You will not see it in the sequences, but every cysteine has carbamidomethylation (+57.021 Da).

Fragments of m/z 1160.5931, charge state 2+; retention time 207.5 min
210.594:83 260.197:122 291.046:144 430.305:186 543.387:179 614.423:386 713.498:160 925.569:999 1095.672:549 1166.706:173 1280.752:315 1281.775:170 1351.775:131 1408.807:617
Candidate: FTDGGEGTFGANAGLPDVALGLLK
Estimated confidence: 0.90
Modifications: none | Cleavages seen: 11 of 23 | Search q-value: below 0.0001 | From protein: Ascorbate peroxidase (THAPSDRAFT_38724, B8CFA9)
Fragment ions:
210.594 83 n/a
260.197 122 y2
291.046 144 n/a
430.305 186 y4
543.387 179 y5
614.423 386 y6
713.498 160 y7
925.569 999 y9
1095.672 549 y11
1166.706 173 y12
1280.752 315 y13
1281.775 170 n/a
1351.775 131 y14
1408.807 617 y15

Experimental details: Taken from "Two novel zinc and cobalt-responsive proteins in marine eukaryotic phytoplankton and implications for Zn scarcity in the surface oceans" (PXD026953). The study asks how marine diatoms respond at the proteome level to scarce zinc and cobalt, and identifies two Zn/Co responsive proteins (ZCRP-A and ZCRP-B). In this dataset, Thalassiosira pseudonana cultures grown with added zinc (no cobalt) or with a range of added cobalt (no zinc) were analysed by label-free global proteomics. Sample conditions: organism: Thalassiosira pseudonana; strain: CCMP1335; material: whole cells; treatment: zinc added (no cobalt); time: log phase; medium: EDTA-buffered trace metal seawater medium. Protease: trypsin. Note that the instrument was Q Exactive.